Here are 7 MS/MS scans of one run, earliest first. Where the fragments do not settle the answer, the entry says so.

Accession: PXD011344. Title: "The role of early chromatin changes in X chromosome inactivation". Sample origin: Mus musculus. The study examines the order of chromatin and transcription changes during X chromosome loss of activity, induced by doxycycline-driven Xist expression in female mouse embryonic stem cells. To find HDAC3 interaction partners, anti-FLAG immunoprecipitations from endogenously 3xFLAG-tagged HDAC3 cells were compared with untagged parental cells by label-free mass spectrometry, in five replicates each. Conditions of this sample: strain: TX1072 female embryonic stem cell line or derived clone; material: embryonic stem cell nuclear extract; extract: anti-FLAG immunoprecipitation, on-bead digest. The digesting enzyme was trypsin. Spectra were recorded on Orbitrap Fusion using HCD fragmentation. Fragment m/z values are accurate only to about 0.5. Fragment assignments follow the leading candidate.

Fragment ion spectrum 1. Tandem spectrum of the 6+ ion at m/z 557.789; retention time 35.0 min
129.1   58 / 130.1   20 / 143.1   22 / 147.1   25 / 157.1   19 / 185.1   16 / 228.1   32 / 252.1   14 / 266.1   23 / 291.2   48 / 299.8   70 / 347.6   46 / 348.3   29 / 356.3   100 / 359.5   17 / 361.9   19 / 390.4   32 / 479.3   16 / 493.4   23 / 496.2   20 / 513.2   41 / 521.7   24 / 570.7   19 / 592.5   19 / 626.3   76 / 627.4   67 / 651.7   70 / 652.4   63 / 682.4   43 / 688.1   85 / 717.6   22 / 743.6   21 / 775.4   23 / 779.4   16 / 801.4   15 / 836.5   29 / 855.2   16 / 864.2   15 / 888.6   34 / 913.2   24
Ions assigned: 129.1 is y1-H2O, 147.1 is y1, 359.5 is y6 2+, 493.4 is y8 2+, 496.2 is b4-NH3, 513.2 is b4, 592.5 is y10 2+, 626.3 is b5, 651.7 is y17 3+, 717.6 is y6, 743.6 is y13 2+, 836.5 is b7, 913.2 is y16 2+
Suggested sequence: FNHNLLPSETVHKPELSSKTPTS[+79.9663]PKTLMK (possible) or FNHNLLPSETVHKPELSSKT[+79.9663]PTSPKTLMK (unlikely) or FNHNLLPSETVHKPELS[+79.9663]SKTPTSPKTLMK (unlikely) or FNHNLLPSETVHKPELSS[+79.9663]KTPTSPKTLMK (unlikely)
The doubt is over which residue is modified.

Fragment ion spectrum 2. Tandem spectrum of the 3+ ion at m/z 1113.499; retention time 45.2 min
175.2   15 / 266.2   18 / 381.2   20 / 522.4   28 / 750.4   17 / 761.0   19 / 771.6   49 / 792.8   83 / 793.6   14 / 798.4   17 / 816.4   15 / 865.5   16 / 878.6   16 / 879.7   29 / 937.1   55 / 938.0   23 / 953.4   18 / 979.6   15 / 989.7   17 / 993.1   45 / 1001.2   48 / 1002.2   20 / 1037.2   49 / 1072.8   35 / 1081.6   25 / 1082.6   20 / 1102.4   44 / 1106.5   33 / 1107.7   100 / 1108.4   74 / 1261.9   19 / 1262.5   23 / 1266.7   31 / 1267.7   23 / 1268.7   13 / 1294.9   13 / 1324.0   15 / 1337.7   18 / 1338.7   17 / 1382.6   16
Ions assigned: 175.2 is y1, 266.2 is b2, 381.2 is b3, 522.4 is y4, 750.4 is y6, 771.6 is b14 2+, 798.4 is b7-H2O, 816.4 is b7, 865.5 is y7, 879.7 is b16 2+, 937.1 is b17 2+, 953.4 is b8, 1001.2 is b18 2+, 1081.6 is y9 or b10, 1261.9 is y23 2+, 1266.7 is y11, 1267.7 is y11 isotope, 1294.9 is b24 2+, 1337.7 is y12, 1338.7 is y12 isotope, 1382.6 is y25 2+
Suggested sequence: HQDGHKLHGADTEDSEDQAANCLDLDFVTR selected as M+1 (likely) or HQDGHKLHGADTEDSEDQ[+0.9840]AANCLDLDFVTR (unlikely)
The extra dalton could be deamidation or an isotope peak.

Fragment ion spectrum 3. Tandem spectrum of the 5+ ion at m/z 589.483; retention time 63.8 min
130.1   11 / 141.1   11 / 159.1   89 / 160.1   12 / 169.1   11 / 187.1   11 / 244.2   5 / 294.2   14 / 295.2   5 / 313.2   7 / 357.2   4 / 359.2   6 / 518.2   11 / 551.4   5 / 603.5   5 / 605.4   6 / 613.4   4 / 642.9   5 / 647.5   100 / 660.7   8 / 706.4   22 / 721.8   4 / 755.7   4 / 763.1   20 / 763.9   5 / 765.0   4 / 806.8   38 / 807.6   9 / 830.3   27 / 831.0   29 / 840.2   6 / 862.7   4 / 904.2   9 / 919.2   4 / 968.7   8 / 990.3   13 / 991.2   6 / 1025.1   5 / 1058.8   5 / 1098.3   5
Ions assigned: 130.1 is y1-NH3, 159.1 is imm W, 294.2 is y2, 359.2 is b3, 706.4 is y17 3+, 763.1 is y19 3+, 806.8 is y20 3+, 830.3 is y21 3+, 831.0 is y13-H2O 2+, 840.2 is y13 2+, 862.7 is y22 3+, 904.2 is y14 2+, 990.3 is y16 2+, 1058.8 is y17 2+, 1098.3 is b19 2+
Suggested sequence: DGWPAMGIHGDKSQQERDWVLNEFK (probable)
Share of listed intensity explained: 53%
Backbone bonds with an ion: 10 of 24
Residues whose order the peaks leave open: D1-W3, G7-I8, G10-D11, S13-W19, V20-E23, F24-K25

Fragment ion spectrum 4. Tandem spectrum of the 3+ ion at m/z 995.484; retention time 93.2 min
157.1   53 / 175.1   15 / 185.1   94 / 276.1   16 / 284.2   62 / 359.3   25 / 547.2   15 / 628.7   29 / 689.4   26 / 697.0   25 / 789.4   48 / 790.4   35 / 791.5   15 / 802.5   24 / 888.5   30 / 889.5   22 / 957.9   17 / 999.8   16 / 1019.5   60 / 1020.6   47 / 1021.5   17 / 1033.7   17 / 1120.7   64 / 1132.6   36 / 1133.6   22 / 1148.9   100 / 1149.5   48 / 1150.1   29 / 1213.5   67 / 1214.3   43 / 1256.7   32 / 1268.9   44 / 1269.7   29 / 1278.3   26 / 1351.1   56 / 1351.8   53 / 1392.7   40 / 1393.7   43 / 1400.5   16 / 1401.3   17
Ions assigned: 157.1 is a2 or y1-H2O, 175.1 is y1, 185.1 is b2, 284.2 is b3, 359.3 is y3, 697.0 is y11 2+, 789.4 is y6, 888.5 is y7, 889.5 is y7 isotope, 999.8 is y16 2+, 1019.5 is y8, 1020.6 is y8 isotope, 1120.7 is y19 2+, 1132.6 is y9, 1133.6 is y9 isotope, 1148.9 is y20 2+, 1213.5 is y21 2+, 1351.1 is y23 2+, 1392.7 is y11, 1393.7 is y11 isotope, 1400.5 is y24 2+
Suggested sequence: AIVFQEGPGSHPDQQ[+0.9840]PYIMVWEDLAR (possible) or AIVFQEGPGSHPDQ[+0.9840]QPYIMVWEDLAR (unlikely) or AIVFQEGPGSHPDQQPYIMVWEDLAR selected as M+1 (unlikely) or AIVFQ[+0.9840]EGPGSHPDQQPYIMVWEDLAR (unlikely)

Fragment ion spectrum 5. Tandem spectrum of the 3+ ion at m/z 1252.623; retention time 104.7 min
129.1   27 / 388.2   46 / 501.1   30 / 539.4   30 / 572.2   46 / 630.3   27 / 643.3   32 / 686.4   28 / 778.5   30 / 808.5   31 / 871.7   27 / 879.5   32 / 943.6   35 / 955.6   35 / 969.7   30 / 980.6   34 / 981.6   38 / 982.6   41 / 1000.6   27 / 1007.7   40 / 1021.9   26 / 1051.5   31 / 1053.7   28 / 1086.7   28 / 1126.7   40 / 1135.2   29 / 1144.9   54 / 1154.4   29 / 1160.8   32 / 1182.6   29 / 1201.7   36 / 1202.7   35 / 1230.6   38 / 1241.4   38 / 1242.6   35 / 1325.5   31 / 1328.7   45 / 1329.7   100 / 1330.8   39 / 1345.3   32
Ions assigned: 129.1 is y1-H2O, 388.2 is y3, 871.7 is b15 2+, 969.7 is b17-H2O 2+, 1086.7 is y9, 1201.7 is y10, 1329.7 is y12, 1330.8 is y12 isotope
Suggested sequence: EANELQQWITEKEAALTNEEVGADLEQ[+0.9840]VEVLQK (unlikely) or EANELQ[+0.9840]QWITEKEAALTNEEVGADLEQVEVLQK (unlikely)
The doubt is over which residue is modified.

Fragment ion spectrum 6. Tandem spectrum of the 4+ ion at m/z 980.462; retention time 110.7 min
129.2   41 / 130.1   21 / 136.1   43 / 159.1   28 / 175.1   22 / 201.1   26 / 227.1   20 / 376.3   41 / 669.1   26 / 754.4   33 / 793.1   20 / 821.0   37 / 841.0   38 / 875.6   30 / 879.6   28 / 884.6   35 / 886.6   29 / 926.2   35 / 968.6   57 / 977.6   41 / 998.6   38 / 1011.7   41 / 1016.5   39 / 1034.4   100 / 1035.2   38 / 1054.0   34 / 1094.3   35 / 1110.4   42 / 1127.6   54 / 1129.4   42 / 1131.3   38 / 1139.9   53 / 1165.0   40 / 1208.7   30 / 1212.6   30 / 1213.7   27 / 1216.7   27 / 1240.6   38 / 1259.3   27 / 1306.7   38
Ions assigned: 159.1 is imm W, 175.1 is y1, 201.1 is b3 2+, 227.1 is b2-H2O, 754.4 is y6, 821.0 is y14 2+, 841.0 is b14 2+, 875.6 is b15-H2O 2+, 884.6 is b15 2+, 977.6 is b16 2+, 998.6 is y8, 1034.4 is b17 2+, 1127.6 is y9, 1139.9 is b19 2+, 1240.6 is y10
Suggested sequence: DERLQWHLPEGTAFSWLPNPESSLEEDCFEVTR selected as M+1 (probable)
Share of listed intensity explained: 40%
Backbone bonds with an ion: 11 of 32
Residues whose order the peaks leave open: D1-R3, L4-F14, P18-N19, P20-S23, E26-D27, C28-T32

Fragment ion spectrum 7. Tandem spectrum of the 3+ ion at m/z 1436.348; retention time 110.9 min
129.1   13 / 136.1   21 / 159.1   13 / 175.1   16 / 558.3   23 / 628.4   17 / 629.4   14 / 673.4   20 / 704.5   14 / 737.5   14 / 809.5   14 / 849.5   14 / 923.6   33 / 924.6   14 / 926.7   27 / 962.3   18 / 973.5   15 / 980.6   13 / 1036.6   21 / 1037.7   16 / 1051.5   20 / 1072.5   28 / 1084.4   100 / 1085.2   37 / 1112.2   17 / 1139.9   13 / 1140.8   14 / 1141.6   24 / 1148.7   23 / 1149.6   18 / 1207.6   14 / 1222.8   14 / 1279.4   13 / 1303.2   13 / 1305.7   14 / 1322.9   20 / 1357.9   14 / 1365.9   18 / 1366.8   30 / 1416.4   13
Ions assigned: 159.1 is a2, 175.1 is y1, 558.3 is b5 or y5, 673.4 is y6, 704.5 is y13 2+, 923.6 is y8, 924.6 is y8 isotope, 926.7 is y17 2+, 962.3 is y18 2+, 973.5 is b9 or y27 3+, 1036.6 is y9, 1037.7 is y9 isotope, 1072.5 is b10, 1084.4 is y20 2+, 1112.2 is y31 3+, 1148.7 is y21 2+, 1279.4 is y23 2+, 1322.9 is y24 2+
Suggested sequence: VSEQNDADNVSVMSVSSNFEPFATDDLGNTVIHLDQALAR selected as M+1 (probable)
Share of listed intensity explained: 53%
Backbone bonds with an ion: 13 of 39
Residues whose order the peaks leave open: V1-N9, S11-S16, N18-F19, P21-F22, T24-L27, G28-V31, H33-L34, D35-A39